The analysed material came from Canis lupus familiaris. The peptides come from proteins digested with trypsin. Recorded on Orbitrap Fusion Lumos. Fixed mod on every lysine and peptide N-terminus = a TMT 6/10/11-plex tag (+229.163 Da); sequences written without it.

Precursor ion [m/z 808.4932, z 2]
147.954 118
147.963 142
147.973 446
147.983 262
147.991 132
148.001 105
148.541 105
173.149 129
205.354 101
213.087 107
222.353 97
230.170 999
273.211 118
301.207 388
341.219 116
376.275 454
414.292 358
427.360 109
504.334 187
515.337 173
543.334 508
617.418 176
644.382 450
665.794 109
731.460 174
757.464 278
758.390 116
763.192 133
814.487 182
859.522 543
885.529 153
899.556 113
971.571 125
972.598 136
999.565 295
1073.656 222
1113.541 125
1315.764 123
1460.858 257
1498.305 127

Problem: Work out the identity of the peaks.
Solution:
| m/z | ion |
|---|---|
| 376.275 | y1 +K |
| 504.334 | y2 +Q |
| 617.418 | y3 +L |
| 731.460 | y4 +N |
| 859.522 | y6 +GA |
| 972.598 | y7 +I |
| 1073.656 | y8 +T |
| 301.207 | b1 +A |
| 414.292 | b2 +L |
| 543.334 | b3 +E |
| 644.382 | b4 +T |
| 757.464 | b5 +I |
| 814.487 | b6 +G |
| 885.529 | b7 +A |
| 999.565 | b8 +N |
| 273.211 | a1 |
| 515.337 | a3 |
| 971.571 | a8 |
| 230.170 | intact tag |

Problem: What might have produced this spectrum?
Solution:
#1 ALETIGANLQK (99%)

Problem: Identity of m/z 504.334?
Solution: m/z 504.334 corresponds to y2, i.e. the last 2 residues (QK), charge 1+.

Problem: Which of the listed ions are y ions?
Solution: y1, y2, y3, y4, y6, y7 and y8.

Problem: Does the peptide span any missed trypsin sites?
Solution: The peptide contains none.